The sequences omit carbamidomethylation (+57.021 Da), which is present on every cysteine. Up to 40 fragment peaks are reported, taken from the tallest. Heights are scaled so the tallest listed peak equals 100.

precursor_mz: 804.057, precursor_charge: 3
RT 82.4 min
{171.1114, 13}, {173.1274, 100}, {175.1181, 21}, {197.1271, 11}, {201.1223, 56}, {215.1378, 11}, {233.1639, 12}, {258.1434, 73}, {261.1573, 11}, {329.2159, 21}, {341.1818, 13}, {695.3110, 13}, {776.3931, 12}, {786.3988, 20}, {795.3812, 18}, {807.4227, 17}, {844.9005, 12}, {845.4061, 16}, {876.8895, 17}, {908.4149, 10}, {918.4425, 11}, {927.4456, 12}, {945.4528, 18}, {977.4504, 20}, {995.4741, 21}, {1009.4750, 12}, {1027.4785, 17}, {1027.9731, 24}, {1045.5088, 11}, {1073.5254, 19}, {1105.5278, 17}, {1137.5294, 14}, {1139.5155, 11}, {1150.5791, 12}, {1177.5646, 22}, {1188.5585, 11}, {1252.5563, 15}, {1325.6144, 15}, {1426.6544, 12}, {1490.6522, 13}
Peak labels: 175.1181 y1 +R, 908.4149 y8, 1009.4750 y9 +T, 1137.5294 y10 +Q, 1252.5563 y11 +D, 695.3110 y12++ +H, 1490.6522 y13 +T, 876.8895 y15++ +YV, 1027.4785 y18++ +TTV, 1105.5278 y20++ +GV, 201.1223 b2 +SL, 258.1434 b3 +G, 1073.5254 y10-CH4SO, 1325.6144 y12-CH4SO, 1426.6544 y13-CH4SO, 844.9005 y15-CH4SO++, 995.4741 y18-CH4SO++, 173.1274 a2, 171.1114 internal-LG, 197.1271 internal-LT-H2O, 215.1378 internal-LT, 845.4061 y15-CH4SO++ isotope, 1027.9731 y18++ isotope
Leading candidate: SLGVTTVYVTHDQTEALTM[Oxidation]GDR
Conf.: secure
Also possible: none
Modified residues: oxidation on M19 | Formula: C101H164N28O38S | Share of listed intensity explained: 68% | Bonds covered: 11 of 21 | Observed mass: 2409.149 Da | Stretches of unproven order: S1-L2, T5-V7, Y8-V9, E15-D21

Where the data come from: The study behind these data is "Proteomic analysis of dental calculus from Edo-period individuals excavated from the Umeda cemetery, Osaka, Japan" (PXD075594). Sample details: organism: Homo sapiens; material: dental calculus (archaeological). Proteins were digested with trypsin. For these measurements the instrument was Q Exactive Plus and fragmentation was done by HCD.